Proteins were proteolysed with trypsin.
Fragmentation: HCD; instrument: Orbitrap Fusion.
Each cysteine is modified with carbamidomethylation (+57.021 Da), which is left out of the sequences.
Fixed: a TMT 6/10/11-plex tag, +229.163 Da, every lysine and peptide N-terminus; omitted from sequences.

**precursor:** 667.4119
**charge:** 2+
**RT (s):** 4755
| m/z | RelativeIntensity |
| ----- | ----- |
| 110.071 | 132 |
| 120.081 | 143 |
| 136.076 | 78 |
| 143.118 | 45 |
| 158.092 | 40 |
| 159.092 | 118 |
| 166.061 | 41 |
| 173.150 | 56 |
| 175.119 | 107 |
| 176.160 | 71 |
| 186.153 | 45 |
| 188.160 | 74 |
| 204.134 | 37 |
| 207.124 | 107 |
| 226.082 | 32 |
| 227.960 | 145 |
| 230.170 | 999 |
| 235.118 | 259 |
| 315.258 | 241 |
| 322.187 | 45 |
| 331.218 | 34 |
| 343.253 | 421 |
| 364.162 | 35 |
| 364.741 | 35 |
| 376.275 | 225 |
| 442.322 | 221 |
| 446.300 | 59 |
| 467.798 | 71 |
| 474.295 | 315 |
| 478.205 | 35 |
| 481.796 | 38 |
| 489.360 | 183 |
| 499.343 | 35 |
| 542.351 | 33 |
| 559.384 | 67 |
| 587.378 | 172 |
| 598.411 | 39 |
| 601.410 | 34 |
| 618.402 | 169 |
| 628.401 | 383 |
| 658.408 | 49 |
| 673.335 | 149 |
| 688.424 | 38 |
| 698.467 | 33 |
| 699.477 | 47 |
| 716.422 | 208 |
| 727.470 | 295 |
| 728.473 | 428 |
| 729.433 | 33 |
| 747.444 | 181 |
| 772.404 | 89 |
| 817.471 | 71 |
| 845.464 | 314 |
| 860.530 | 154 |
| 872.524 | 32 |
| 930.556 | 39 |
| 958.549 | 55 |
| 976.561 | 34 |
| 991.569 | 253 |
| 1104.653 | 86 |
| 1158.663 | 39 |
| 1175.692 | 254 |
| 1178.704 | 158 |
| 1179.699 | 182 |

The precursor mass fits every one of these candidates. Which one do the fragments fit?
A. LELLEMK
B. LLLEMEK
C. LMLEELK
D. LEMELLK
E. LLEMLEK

Selected: C, LMLEELK.

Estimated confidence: 99%
Peak identities:
m/z 230.170: whole tag
m/z 315.258: a1
m/z 343.253: b1
m/z 376.275: y1
m/z 446.300: a2
m/z 474.295: b2
m/z 489.360: y2
m/z 559.384: a3
m/z 587.378: b3
m/z 618.402: y3
m/z 658.408: p-H2O²⁺
m/z 688.424: a4
m/z 716.422: b4
m/z 729.433: y4-H2O
m/z 747.444: y4
m/z 817.471: a5
m/z 845.464: b5
m/z 860.530: y5
m/z 930.556: a6
m/z 958.549: b6
m/z 991.569: y6